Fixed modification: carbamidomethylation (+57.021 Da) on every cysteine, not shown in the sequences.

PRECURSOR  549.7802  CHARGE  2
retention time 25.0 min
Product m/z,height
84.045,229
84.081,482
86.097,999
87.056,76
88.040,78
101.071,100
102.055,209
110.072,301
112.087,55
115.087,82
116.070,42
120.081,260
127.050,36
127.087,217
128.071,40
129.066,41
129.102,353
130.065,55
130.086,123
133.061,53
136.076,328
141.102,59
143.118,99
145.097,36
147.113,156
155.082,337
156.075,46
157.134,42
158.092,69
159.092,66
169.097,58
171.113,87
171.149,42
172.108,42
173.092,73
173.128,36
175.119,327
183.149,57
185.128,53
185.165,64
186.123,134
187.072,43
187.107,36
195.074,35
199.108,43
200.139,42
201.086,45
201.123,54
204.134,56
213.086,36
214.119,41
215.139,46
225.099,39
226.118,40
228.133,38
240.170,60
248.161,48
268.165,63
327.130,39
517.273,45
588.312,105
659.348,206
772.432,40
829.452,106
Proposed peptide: GDPGIAALNDR
Probability correct: 0.99
Mods: none
Elemental formula: C45H75N15O17
Monoisotopic mass: 1097.5465 Da
Share of listed intensity explained: 30%
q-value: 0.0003
Neutral mass: 1097.546 Da
Assigned peaks: 175.119 y1, 517.273 y4, 588.312 y5, 659.348 y6, 772.432 y7, 829.452 y8, 327.130 b4, 158.092 y1-17, 268.165 int PGI, 86.097 imm L/I, 87.056 imm N, 88.040 imm D, 112.087 imm R-17

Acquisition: Enzyme: trypsin. Frag. method: HCD.